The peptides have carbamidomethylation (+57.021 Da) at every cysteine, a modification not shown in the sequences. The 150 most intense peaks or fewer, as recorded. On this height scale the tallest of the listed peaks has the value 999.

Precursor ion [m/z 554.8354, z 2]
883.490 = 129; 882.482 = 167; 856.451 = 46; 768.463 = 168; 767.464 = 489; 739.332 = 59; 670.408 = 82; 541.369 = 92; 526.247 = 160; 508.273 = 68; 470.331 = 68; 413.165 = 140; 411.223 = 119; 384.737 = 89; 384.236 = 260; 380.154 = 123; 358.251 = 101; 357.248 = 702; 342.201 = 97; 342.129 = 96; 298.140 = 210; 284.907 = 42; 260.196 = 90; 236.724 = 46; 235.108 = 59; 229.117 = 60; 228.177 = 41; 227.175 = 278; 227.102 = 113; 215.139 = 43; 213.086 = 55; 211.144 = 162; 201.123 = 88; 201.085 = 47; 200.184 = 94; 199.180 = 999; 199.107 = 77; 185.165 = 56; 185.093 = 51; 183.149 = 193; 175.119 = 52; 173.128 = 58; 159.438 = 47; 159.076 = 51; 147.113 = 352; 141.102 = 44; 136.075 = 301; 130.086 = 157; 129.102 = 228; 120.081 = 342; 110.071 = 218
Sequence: ILDPEALPIK
Estimated probability: 99%
PTMs: none; Elemental formula: C52H89N11O15; Calculated monoisotopic mass: 1107.6540 Da; Precursor mass error: +2.1 ppm; Matched intensity: 78%; Bonds covered: 8 of 9; Residues whose order the peaks leave open: none
Assigned peaks:
m/z 199.180: a2
m/z 357.248: y3
m/z 767.464: y7
m/z 147.113: y1
m/z 227.175: b2
m/z 384.236: y7 2+
m/z 129.102: y1-H2O
m/z 298.140: internal PEA
m/z 183.149: internal LP-CO
m/z 768.463: y7 iso1
m/z 882.482: y8
m/z 211.144: internal LP
m/z 130.086: y1-NH3
m/z 413.165: internal DPEA
m/z 883.490: y8 iso1
m/z 411.223: internal PEAL
m/z 227.102: internal PE
m/z 358.251: y3 iso1
m/z 342.201: b3
m/z 342.129: internal DPE
m/z 200.184: a2 iso1
m/z 541.369: y5
m/z 260.196: y2
m/z 384.737: y7 2+ iso1
m/z 201.123: internal LD-CO
m/z 670.408: y6
m/z 199.107: internal PE-CO
m/z 508.273: internal PEALP
m/z 470.331: y4
m/z 229.117: internal LD
m/z 213.086: internal DP
m/z 185.093: internal DP-CO
m/z 201.085: internal EA
m/z 228.177: b2 iso1

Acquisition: The proteins underwent trypsin digestion. The mass spectrometer used was Q Exactive, with HCD as the fragmentation method.